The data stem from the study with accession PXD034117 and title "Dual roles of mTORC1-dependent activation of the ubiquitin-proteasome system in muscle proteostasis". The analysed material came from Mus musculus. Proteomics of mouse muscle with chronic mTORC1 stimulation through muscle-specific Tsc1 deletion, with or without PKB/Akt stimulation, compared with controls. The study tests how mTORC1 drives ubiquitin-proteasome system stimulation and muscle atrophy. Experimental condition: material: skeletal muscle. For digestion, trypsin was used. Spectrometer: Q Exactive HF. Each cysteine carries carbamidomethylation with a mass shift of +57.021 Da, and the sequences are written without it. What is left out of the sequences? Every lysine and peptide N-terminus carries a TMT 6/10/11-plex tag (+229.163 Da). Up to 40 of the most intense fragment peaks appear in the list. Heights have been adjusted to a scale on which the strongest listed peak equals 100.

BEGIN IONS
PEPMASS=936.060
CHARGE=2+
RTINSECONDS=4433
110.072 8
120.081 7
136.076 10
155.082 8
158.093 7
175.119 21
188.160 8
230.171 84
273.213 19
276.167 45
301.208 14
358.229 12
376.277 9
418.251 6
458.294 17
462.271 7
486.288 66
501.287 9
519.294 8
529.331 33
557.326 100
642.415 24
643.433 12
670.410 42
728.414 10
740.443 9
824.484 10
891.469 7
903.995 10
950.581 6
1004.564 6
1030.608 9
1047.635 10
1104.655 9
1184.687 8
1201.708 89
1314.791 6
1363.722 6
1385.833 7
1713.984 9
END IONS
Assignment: AGQAIPGPPLGPILGQR, 99%
Modifications: only the fixed ones; Formula: C82[13C]4H144N23[15N]O22; Explained intensity: 80%; Backbone bonds with an ion: 10 of 16; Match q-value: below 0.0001; Organism: Mus musculus; Observed mass: 1870.105 Da; Order not shown by the fragments: P9-L10, G11-Q16
Fragment ions: internal PG at 155.082, y1-NH3+ at 158.093, y1+ at 175.119, tag ion at 230.171, a1+ at 273.213, b1+ at 301.208, b2+ at 358.229, a3+ at 458.294, internal PGPPL at 462.271, b3+ at 486.288, internal PGPPLG at 519.294, a4+ at 529.331, b4+ at 557.326, a5+ at 642.415, b5+ at 670.410, y7+ at 740.443, b7+ at 824.484, y9+ at 950.581, y10-NH3+ at 1030.608, y10+ at 1047.635, y11+ at 1104.655, y12-NH3+ at 1184.687, y12+ at 1201.708, y13+ at 1314.791, y14+ at 1385.833